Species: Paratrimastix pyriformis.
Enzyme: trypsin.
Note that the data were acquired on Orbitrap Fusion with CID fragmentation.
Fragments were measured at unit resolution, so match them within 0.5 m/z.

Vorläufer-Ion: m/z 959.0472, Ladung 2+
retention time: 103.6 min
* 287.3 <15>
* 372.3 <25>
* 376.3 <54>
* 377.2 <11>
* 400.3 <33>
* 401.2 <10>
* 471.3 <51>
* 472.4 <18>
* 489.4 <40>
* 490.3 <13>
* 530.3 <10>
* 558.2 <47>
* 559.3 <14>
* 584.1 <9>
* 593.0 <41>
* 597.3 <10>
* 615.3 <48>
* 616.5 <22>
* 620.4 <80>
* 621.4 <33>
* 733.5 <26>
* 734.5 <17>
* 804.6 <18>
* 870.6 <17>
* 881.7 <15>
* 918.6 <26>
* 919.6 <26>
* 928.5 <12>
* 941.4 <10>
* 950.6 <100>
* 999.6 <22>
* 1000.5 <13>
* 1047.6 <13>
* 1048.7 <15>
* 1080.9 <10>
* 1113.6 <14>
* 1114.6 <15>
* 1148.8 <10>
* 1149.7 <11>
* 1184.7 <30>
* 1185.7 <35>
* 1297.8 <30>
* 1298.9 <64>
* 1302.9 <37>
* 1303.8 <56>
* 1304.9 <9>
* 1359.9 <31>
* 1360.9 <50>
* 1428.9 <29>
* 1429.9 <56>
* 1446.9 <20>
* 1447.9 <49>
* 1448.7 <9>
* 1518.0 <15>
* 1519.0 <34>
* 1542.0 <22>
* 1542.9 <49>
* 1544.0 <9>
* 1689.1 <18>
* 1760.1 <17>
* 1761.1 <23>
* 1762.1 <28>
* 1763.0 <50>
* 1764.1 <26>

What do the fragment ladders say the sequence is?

At charge 2+, a precursor m/z of 959.0472 gives a neutral mass of 1916.080 Da.

From a start of water plus a proton (19.018), the y ions read from the C-terminal end:
y1 376.3: +357.3 = K(+229.16)
y2 489.4: +113.1 = L/I
y3 620.4: +131.0 = M
y4 733.5: +113.1 = L/I
y5 804.6: +71.1 = A
y6 918.6: +114.0 = N
y7 1047.6: +129.0 = E
y8 1148.8: +101.2 = T
y10 1302.9: +154.1 = possibly G + P (order not shown)
y11 1359.9: +57.0 = G
y12 1446.9: +87.0 = S
y13 1518.0: +71.1 = A
Delta (MH+ - last y): 399.1 = possibly A + V, or G + L/I, after taking off the terminal +229.16 (order not shown)

b ions: N-terminus first, starting mass one proton (1.007):
b1 287.3: +286.3 = G with the terminal +229.16
b2 400.3: +113.0 = L/I
b3 471.3: +71.0 = A
b4 558.2: +86.9 = S
b5 615.3: +57.1 = G
b? 870.6: +255.3 = possibly R + V (order not shown)
b? 999.6: +129.0 = E
b? 1113.6: +114.0 = N
b? 1184.7: +71.1 = A
b? 1297.8: +113.1 = L/I
b? 1428.9: +131.1 = M
b? 1542.0: +113.1 = L/I
Gap between the last b ion and the whole peptide (MH+, less water): 357.1 = K(+229.16)

Reading, N- to C-terminus: (tmt)-GLASG<154.1>TENALMLK(tmt) (unresolved stretches are given as masses). Any L could be I.

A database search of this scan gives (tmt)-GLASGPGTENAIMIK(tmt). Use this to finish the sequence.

154.1 = PG (calculated 154.074)
The whole peptide comes to 1916.081 Da, against 1916.080 measured.

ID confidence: very high
Peak labels: y1 +K(tmt) = 376.3 | y2 +I = 489.4 | y3 +M = 620.4 | y4 +I = 733.5 | y5 +A = 804.6 | y6 +N = 918.6 | y7 +E = 1047.6 | y8 +T = 1148.8 | y10 +PG = 1302.9 | y11 +G = 1359.9 | y12 +S = 1446.9 | y13 +A = 1518.0 | b1 +(tmt)-G = 287.3 | b2 +L = 400.3 | b3 +A = 471.3 | b4 +S = 558.2 | b5 +G = 615.3 | b8 +PGT = 870.6 | b9 +E = 999.6 | b10 +N = 1113.6 | b11 +A = 1184.7 | b12 +I = 1297.8 | b13 +M = 1428.9 | b14 +I = 1542.0 | b5-H2O = 597.3 | a2 = 372.3 | a4 = 530.3 | y1 M+1 = 377.2 | b2 M+1 = 401.2 | b3 M+1 = 472.4 | y2 M+1 = 490.3 | b4 M+1 = 559.3 | b5 M+1 = 616.5 | y3 M+1 = 621.4 | b9 M+1 = 1000.5